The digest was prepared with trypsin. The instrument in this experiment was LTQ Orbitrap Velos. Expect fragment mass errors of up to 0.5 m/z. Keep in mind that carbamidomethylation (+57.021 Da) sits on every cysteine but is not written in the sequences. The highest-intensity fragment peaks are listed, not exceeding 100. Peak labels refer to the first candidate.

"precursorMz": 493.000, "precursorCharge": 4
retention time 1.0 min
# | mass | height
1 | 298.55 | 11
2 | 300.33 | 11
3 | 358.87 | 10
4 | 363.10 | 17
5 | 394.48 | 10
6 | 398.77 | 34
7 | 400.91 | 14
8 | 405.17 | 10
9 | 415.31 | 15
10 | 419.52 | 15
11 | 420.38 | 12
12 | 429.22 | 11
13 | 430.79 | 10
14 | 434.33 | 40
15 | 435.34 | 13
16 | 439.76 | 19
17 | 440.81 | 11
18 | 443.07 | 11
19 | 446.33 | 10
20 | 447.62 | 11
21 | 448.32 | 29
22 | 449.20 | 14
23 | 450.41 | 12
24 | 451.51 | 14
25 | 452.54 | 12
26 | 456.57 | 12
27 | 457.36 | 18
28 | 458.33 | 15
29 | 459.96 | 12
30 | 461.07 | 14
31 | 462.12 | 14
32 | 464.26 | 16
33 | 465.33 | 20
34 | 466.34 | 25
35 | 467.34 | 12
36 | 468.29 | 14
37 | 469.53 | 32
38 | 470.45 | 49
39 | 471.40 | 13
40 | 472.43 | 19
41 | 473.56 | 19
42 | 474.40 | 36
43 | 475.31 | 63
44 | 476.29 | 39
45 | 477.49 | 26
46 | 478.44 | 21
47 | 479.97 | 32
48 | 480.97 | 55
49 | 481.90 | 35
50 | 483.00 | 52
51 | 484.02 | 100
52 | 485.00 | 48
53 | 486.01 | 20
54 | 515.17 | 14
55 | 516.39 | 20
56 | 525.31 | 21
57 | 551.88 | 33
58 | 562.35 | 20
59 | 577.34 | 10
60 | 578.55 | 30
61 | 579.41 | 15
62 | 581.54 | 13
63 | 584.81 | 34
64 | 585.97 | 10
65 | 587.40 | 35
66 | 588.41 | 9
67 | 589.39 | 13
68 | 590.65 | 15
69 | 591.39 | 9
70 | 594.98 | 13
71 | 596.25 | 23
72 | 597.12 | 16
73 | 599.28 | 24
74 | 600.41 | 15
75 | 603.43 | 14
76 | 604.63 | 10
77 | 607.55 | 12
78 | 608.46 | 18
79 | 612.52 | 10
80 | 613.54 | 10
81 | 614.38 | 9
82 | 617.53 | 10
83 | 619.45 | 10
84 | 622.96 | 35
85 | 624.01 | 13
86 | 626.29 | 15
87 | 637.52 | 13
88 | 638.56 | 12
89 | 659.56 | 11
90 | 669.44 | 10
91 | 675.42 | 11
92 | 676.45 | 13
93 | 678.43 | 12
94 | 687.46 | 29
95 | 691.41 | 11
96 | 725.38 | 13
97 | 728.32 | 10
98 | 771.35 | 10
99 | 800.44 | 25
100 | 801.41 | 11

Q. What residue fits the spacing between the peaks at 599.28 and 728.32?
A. The difference is 129.04, which corresponds to glutamate (E), residue mass 129.04.

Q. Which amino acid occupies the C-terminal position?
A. Lysine (K)

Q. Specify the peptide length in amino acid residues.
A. Number of residues: 19.

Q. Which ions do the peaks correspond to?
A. 599.28 y5+, 728.32 y6+, 516.39 y9++, 551.88 y10++, 587.40 y11++, 622.96 y12++, 687.46 y13++, 525.31 b5+, 596.25 b6+, 725.38 b7+, 434.33 b9++, 469.53 b10++

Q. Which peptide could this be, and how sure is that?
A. AQPDLAEAAATTTENPLQK
Assignment confidence: 99%